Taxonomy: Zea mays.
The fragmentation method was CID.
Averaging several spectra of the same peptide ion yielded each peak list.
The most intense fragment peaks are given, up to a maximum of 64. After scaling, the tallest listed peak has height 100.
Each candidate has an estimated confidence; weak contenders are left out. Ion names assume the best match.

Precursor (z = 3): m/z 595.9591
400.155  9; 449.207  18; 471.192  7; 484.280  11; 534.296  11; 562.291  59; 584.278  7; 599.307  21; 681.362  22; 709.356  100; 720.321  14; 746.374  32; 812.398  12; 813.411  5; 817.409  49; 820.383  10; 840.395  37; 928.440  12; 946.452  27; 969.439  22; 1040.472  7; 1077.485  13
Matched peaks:
b5 709.356
b4 562.291
y7 817.409
b6 840.395
y6 746.374
y8 946.452
a5 681.362
b7 969.439
y5 599.307
b3 449.207
b11²⁺ 720.321
y9 1077.485
y8-H2O 928.440
a6 812.398
a4 534.296
y4 484.280
int. FDH 400.155
int. AFDH 471.192
b8 1040.472
a6 isotope 813.411
Top candidate: RYELFMEAFDHISK
Assignment confidence: 99%
Modified residues: none; Calculated mass: 1784.8556 Da; Cleavages seen: 9 of 13; Order taken from the database: R1-E3, I12-K14